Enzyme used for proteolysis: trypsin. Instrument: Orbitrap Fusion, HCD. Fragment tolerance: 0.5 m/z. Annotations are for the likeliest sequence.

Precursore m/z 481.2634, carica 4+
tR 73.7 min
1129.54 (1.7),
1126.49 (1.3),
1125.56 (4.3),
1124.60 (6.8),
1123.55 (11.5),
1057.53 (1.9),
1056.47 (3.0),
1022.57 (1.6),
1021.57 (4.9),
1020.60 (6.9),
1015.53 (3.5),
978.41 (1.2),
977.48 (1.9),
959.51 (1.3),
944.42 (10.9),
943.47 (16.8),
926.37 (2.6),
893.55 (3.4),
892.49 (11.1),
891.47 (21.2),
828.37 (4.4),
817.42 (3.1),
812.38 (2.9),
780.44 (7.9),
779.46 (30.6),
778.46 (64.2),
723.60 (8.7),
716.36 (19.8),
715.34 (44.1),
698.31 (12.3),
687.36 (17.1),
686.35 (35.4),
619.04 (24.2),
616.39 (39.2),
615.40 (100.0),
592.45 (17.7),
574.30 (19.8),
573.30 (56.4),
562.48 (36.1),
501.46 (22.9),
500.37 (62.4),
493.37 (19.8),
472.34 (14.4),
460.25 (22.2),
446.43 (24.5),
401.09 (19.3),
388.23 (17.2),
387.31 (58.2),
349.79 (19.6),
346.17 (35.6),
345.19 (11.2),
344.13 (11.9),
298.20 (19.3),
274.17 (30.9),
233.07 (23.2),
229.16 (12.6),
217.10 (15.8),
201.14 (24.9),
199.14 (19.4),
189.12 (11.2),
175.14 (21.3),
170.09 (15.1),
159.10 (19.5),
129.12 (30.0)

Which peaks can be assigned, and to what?
y3	346.17
y4	493.37
y7	778.46
y8	891.47
y8++	446.43
y8+++	298.20
y9	1020.60
y10	1123.55
y10++	562.48
y11++	619.04
b4	460.25
b5	573.30
b6	686.35
b13++	715.34
y1-H2O	129.12
y2-NH3	201.14
y5 or b11-H2O++	592.45
b5 M+1	574.30
b6 M+1	687.36
y7 M+1	779.46
y8 M+1	892.49
y9 M+1	1021.57
y10 M+1	1124.60

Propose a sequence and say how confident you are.
1. TKDDIIICEIGEVFKAK: 99%

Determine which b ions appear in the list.
b4, b5, b6 and b13.